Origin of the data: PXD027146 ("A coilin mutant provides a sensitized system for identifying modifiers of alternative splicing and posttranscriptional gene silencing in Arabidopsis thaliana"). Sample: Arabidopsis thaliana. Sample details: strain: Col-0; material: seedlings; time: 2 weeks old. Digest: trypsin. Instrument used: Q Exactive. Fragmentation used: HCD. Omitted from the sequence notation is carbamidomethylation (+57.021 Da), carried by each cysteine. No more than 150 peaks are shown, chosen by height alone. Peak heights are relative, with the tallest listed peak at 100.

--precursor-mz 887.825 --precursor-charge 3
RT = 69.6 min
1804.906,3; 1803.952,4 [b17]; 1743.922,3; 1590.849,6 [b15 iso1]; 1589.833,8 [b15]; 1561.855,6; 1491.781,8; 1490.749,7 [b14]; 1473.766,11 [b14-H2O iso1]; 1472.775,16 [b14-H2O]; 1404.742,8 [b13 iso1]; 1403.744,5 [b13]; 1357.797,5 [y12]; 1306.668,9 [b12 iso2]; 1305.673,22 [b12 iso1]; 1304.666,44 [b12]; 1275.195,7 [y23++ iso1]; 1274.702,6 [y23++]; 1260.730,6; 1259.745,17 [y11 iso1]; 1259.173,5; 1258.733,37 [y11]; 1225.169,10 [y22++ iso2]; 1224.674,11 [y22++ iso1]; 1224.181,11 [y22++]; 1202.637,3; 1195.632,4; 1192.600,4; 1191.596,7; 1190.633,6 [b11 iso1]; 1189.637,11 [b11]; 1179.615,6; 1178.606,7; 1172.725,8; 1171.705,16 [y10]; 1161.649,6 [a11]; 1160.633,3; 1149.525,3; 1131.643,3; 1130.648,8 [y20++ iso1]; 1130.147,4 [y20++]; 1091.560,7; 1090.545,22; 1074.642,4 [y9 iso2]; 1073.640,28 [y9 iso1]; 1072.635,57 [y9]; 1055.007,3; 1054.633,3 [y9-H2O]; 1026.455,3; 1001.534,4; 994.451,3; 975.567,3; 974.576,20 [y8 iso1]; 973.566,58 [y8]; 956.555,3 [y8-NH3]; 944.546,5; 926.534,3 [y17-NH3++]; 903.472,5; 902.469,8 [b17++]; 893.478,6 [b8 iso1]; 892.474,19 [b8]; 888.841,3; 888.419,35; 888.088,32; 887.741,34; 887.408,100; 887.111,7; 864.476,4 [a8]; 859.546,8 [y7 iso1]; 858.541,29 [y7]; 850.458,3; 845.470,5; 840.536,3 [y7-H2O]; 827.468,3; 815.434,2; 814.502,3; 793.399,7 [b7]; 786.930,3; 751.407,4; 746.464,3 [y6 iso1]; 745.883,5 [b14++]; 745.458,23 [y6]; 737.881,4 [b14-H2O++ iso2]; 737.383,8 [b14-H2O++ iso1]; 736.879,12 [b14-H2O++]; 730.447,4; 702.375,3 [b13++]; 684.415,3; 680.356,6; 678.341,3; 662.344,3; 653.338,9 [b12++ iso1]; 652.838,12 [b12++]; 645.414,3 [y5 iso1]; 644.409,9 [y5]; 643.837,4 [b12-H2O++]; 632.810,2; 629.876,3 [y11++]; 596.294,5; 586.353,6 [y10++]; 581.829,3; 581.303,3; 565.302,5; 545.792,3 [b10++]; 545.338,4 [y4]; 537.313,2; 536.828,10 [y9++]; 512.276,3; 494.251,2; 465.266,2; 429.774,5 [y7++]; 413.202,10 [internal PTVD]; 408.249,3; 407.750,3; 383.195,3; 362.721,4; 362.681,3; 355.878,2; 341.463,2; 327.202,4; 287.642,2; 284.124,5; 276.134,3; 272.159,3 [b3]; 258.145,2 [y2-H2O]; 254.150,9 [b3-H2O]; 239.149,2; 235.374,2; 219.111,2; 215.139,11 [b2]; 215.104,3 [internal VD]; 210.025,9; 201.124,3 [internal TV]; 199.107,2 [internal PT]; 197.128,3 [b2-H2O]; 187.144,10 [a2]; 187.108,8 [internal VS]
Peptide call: LTGMSFRVPTVDVSVVDLTVRLEK - secure, 99%
Modified residues: none
Calculated monoisotopic mass: 2660.4571 Da
Cleavages seen: 17 of 23
Precursor neutral mass: 2660.453 Da
Residues whose order the peaks leave open: S5-R7, P9-T10, R21-K24